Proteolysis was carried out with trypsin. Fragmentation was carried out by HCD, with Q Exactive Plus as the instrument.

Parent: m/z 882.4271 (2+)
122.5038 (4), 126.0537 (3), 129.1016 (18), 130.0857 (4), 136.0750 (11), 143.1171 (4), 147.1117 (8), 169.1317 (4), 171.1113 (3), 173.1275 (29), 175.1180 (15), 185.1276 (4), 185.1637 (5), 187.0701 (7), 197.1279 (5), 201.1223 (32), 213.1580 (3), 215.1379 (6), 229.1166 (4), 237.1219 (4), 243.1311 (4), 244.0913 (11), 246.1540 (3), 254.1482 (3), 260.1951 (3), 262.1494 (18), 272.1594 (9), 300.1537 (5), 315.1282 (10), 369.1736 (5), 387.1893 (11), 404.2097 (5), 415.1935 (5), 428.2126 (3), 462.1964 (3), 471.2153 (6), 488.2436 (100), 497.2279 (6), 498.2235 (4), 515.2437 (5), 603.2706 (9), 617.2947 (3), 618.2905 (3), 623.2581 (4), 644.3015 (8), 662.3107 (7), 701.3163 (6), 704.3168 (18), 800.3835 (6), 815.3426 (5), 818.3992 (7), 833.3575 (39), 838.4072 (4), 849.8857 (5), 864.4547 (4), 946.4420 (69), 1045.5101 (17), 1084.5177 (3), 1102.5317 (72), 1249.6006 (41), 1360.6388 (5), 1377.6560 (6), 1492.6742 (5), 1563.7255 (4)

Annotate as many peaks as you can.
173.13 = a2, 175.12 = y1, 185.13 = internal-LA, 185.16 = internal-VI-CO, 187.07 = internal-AD, 201.12 = b2, 213.16 = internal-VI, 215.14 = internal-IE-CO, 243.13 = internal-IE, 244.09 = internal-DQ, 254.15 = b3-H2O, 272.16 = b3, 300.15 = internal-LAD, 315.13 = internal-ADQ, 369.17 = b4-H2O, 387.19 = b4, 428.21 = internal-LADQ, 462.20 = internal-ADQF, 471.22 = y4-NH3, 488.24 = y4, 497.23 = b5-H2O, 515.24 = b5, 603.27 = y5, 644.30 = b6-H2O, 662.31 = b6, 701.32 = b7-H2O, 704.32 = y6, 800.38 = b8-H2O, 815.34 = y7-H2O, 818.40 = b8, 833.36 = y7, 946.44 = y8, 1045.51 = y9, 1084.52 = y10-H2O, 1102.53 = y10, 1249.60 = y11, 1360.64 = y12-NH3, 1377.66 = y12, 1492.67 = y13, 1563.73 = y14

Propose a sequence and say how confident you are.
SLADQFGVIETDPTN[Deamidated]R, 95%